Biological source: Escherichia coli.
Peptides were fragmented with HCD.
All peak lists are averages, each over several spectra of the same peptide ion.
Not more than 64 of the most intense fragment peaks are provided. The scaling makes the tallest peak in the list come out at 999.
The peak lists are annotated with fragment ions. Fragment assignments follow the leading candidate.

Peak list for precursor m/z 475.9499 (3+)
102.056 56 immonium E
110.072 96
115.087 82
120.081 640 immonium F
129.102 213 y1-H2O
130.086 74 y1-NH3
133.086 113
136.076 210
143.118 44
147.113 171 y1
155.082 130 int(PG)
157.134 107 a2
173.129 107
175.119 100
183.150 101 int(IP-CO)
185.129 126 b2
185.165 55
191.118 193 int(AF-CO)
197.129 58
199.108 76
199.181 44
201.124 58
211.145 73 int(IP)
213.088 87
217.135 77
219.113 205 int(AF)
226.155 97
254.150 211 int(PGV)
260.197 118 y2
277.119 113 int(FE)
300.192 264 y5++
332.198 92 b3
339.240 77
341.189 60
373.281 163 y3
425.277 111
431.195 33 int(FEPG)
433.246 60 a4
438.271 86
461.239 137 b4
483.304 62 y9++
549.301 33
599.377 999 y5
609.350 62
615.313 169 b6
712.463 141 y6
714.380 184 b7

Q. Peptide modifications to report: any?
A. None.

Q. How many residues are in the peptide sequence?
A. Length: 13 residues.

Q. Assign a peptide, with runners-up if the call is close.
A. {"LAFEPGVIPELLK": "very strong, 99%"}

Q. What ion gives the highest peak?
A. The peak at m/z 599.377 belongs to y5, i.e. the last 5 residues (PELLK), charge 1+.

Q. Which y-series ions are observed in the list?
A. y1, y2, y3, y5, y6 and y9.